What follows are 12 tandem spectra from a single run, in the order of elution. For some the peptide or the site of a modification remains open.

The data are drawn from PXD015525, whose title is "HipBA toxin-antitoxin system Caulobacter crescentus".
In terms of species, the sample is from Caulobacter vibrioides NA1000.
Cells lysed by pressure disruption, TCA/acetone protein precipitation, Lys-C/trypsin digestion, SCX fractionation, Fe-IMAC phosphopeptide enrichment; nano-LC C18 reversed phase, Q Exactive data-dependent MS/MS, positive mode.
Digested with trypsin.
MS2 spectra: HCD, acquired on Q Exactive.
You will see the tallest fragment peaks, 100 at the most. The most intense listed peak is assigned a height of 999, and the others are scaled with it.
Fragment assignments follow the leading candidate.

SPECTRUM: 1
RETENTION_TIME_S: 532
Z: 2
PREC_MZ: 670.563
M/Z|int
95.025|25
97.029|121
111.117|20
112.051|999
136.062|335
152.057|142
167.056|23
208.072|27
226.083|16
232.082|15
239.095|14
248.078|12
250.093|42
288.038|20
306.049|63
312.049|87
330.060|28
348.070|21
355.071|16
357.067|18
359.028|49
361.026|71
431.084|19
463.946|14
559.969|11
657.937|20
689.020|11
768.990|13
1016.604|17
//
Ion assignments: none
Match: not identified

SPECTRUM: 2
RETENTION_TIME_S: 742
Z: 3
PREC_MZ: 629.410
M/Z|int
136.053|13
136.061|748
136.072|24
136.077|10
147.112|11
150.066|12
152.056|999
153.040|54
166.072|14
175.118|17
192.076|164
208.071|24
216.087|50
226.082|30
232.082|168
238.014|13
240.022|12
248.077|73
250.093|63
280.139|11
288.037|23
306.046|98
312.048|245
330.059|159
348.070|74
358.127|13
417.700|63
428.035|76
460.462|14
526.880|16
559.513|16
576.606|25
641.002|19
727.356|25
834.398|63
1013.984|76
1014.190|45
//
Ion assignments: none
Match: none found

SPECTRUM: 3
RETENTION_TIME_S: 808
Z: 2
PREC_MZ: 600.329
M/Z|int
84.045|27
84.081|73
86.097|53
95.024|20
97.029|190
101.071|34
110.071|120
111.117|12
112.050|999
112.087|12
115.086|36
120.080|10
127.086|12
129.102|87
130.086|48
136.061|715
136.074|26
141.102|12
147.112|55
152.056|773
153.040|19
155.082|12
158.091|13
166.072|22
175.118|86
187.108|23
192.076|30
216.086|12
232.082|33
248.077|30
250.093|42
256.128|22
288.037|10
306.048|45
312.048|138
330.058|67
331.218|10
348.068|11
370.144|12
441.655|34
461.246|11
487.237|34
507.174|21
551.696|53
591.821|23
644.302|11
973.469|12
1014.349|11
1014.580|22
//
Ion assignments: none
Match: unknown

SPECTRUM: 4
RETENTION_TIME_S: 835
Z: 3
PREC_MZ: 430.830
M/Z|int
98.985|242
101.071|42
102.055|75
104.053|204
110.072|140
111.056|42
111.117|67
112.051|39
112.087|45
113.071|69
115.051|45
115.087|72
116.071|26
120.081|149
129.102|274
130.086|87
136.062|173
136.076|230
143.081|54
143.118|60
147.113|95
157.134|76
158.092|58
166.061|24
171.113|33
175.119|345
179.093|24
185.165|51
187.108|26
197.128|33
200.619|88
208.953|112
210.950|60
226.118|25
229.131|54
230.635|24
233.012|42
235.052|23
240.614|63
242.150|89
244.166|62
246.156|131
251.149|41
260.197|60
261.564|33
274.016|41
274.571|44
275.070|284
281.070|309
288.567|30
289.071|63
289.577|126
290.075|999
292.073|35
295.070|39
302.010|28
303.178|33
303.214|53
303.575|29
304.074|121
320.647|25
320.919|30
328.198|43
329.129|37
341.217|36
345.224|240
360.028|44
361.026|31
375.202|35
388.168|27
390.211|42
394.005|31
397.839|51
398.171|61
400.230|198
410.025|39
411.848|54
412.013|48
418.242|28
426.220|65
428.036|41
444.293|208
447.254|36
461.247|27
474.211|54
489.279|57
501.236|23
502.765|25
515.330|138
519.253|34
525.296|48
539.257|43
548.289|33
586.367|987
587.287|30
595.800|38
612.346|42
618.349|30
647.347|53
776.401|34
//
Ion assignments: none
Match: unknown

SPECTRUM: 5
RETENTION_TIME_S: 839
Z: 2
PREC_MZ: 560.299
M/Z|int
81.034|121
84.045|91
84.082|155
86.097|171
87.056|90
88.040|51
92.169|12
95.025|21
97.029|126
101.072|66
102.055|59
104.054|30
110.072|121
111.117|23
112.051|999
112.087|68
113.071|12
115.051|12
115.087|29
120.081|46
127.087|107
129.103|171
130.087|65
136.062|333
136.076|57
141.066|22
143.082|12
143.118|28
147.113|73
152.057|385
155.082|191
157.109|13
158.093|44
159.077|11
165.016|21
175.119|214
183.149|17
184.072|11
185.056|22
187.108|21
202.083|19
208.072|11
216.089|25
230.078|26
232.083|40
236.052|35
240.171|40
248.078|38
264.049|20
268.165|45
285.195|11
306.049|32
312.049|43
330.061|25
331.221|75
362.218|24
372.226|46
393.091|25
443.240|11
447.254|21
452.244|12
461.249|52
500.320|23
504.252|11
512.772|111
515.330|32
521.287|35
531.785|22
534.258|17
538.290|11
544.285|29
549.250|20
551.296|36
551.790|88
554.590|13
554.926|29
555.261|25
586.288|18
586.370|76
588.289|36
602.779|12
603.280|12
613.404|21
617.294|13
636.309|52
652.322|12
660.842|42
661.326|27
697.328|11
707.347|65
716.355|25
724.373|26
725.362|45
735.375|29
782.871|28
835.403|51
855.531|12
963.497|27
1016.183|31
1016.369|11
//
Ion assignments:
- y1, 175.119
- y2, 331.221
- y5, 724.373
- y8 2+, 531.785
- b2, 155.082
- b3, 268.165
- y1-H2O, 157.109
- y1-NH3, 158.093
- y3-NH3, 443.240
- y4-NH3, 544.285
- y5-NH3, 707.347
- y6-NH3, 835.403
- a2, 127.087
- a3, 240.171
- precursor-H2O 2+, 551.296
- precursor-NH3 2+, 551.790
- E-H2O immonium, 84.045
- L/I immonium, 86.097
- Q immonium, 101.072
- E immonium, 102.055
- R-NH3 immonium, 112.087
- Y immonium, 136.076
Match: GPIQYTERR
Chance of being right: 85%
Modifications: none
Bonds covered: 6 of 8
From protein: ATP synthase subunit alpha (atpA, B8H5I2)
Order not shown by the fragments: Y5-E7

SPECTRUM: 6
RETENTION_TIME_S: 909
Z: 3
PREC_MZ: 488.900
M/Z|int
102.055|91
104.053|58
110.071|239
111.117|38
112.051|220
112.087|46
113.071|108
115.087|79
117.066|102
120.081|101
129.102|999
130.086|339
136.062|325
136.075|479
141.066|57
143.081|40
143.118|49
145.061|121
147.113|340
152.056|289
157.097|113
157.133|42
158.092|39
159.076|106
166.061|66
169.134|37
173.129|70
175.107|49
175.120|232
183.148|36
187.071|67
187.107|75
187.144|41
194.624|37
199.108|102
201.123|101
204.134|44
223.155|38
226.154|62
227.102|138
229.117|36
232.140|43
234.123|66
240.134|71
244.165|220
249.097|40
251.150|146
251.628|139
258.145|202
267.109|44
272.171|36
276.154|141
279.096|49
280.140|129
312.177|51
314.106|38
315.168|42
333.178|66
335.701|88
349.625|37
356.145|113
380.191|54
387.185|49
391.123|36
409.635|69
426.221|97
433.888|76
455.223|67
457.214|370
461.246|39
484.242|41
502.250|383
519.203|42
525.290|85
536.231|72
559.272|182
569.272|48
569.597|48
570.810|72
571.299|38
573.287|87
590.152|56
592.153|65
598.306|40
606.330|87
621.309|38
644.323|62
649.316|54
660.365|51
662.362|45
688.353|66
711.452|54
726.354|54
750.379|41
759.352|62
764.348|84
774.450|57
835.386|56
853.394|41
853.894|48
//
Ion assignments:
- y1, 147.113
- y2, 276.154
- b7 2+, 457.214
- y1-H2O, 129.102
- y1-NH3, 130.086
- y2-H2O, 258.145
- y3-H2O, 387.185
- a2, 187.144
- E immonium, 102.055
- R-NH3 immonium, 112.087
- F immonium, 120.081
- Y immonium, 136.075
Match: TIEAVY(+79.97)RFEEK
Chance of being right: 20%
Competing matches: T(+79.97)IEAVYRFEEK (confidence 5%)

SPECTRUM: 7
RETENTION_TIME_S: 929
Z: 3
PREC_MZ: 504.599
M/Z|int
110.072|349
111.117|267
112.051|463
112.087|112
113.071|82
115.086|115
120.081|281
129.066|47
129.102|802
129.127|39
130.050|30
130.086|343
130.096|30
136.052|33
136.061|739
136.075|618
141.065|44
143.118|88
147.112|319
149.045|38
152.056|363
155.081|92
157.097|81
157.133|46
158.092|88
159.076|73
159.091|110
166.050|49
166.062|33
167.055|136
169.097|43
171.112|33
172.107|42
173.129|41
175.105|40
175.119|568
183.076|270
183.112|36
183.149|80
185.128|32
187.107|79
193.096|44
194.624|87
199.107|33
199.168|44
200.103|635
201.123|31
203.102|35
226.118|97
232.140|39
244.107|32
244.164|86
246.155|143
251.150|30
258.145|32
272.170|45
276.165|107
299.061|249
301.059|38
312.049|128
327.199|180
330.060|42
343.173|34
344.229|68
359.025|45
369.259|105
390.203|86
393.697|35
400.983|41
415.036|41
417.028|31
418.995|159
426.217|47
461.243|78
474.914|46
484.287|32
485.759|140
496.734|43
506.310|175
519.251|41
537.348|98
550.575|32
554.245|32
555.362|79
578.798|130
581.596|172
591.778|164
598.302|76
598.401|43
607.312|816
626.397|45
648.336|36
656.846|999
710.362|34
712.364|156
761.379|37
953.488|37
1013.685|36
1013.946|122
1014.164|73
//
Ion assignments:
- y1, 175.119
- y8 2+, 485.759
- y9 2+, 578.798
- y10 2+, 607.312
- y11 2+, 656.846
- b2, 200.103
- y1-NH3, 158.092
- y8-NH3, 953.488
- y10-H2O 2+, 598.302
- y11-NH3 2+, 648.336
- y12-NH3 2+, 712.364
- b2-NH3, 183.076
- a2, 172.107
- int(VGW), 343.173
- R-NH3 immonium, 112.087
- W immonium, 159.091
Match: AQVGWAQTNPQRR
Chance of being right: 90%
Modifications: none
Bonds covered: 5 of 12
From protein: methylmalonate-semialdehyde dehydrogenase (CoA acylating) (CCNA_02357, A0A0H3CA89)
Order not shown by the fragments: A1-Q2, A6-R12

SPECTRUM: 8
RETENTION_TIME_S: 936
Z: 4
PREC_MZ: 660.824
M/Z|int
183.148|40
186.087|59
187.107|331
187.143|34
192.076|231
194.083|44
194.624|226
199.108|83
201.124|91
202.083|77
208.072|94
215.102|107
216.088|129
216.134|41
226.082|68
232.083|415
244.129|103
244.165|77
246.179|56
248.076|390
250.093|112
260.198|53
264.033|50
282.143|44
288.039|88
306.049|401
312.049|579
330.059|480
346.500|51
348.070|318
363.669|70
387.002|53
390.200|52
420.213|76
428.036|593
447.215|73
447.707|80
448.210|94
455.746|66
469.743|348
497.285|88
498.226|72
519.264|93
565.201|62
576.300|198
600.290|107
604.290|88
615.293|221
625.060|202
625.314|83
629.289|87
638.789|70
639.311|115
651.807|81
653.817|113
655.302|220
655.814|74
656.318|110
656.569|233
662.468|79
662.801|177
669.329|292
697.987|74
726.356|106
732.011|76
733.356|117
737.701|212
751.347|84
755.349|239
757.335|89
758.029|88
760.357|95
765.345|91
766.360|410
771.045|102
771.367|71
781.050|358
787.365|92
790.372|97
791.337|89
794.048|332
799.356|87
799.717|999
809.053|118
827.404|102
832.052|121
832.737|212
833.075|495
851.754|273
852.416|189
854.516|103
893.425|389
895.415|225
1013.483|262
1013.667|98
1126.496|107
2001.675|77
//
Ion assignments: none
Match: unassigned

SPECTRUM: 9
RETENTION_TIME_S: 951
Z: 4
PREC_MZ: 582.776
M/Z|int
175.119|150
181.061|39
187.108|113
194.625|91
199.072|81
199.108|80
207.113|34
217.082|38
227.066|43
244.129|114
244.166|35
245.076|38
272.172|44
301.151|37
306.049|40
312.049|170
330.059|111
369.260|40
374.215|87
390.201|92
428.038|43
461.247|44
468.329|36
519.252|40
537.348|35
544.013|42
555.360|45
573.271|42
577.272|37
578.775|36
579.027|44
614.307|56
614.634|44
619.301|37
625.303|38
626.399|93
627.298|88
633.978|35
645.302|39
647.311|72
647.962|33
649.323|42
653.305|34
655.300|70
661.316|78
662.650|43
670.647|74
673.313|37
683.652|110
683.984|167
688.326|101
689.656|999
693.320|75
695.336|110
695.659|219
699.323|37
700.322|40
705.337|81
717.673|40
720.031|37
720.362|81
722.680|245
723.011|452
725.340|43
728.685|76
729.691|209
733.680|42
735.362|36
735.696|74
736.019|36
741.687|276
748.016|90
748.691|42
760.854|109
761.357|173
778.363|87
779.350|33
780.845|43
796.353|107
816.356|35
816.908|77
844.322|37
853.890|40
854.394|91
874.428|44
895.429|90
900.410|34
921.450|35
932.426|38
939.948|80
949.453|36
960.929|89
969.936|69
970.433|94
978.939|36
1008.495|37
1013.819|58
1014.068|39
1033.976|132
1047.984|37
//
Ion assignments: none
Match: no peptide assigned

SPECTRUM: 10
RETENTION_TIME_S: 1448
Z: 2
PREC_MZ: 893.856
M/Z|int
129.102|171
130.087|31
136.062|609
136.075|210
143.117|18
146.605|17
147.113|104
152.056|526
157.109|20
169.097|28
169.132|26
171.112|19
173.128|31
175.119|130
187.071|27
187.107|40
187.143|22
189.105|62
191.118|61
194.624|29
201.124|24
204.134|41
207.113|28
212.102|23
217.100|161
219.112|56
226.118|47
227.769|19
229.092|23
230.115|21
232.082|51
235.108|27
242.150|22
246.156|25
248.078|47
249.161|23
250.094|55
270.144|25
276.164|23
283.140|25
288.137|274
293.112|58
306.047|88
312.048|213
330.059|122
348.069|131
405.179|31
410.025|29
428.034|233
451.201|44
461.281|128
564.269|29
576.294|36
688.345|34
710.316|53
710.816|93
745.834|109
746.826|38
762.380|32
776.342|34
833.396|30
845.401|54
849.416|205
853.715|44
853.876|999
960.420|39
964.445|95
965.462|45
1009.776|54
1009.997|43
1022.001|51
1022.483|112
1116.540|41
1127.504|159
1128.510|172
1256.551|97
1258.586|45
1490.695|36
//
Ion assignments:
- y2, 204.134
- y4, 461.281
- y6, 762.380
- y7, 849.416
- y8, 964.445
- y9, 1127.504
- y10, 1256.551
- b2, 217.100
- b3, 288.137
- y2-NH3, 187.107
- a2, 189.105
- Y immonium, 136.075
- y9 isotope, 1128.510
Match: CIAY(+79.97)EYDSWDRTKG
Chance of being right: 90%
Modifications: phosphorylation on Y4
Bonds covered: 9 of 13
From protein: chorismate mutase (CCNA_01173, A0A0H3C6N4)
Order not shown by the fragments: C1-I2, W9-D10, R11-T12, K13-G14

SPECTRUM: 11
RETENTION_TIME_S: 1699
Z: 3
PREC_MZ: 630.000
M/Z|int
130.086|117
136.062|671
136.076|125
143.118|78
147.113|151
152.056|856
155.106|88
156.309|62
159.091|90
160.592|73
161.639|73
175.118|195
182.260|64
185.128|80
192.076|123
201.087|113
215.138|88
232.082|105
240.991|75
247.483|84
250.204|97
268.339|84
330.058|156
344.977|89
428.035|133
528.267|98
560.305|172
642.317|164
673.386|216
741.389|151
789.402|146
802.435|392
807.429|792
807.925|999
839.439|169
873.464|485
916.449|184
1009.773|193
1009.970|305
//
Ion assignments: none
Match: not identified

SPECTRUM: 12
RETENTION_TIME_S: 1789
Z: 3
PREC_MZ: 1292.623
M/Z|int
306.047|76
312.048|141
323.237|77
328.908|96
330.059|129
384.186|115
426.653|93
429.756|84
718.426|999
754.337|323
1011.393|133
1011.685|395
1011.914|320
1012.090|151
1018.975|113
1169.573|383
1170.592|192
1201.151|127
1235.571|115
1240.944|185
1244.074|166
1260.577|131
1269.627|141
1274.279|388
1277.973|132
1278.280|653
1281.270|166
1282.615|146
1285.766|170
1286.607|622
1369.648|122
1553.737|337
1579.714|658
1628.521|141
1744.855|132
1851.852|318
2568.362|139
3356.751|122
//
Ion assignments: none
Match: unidentified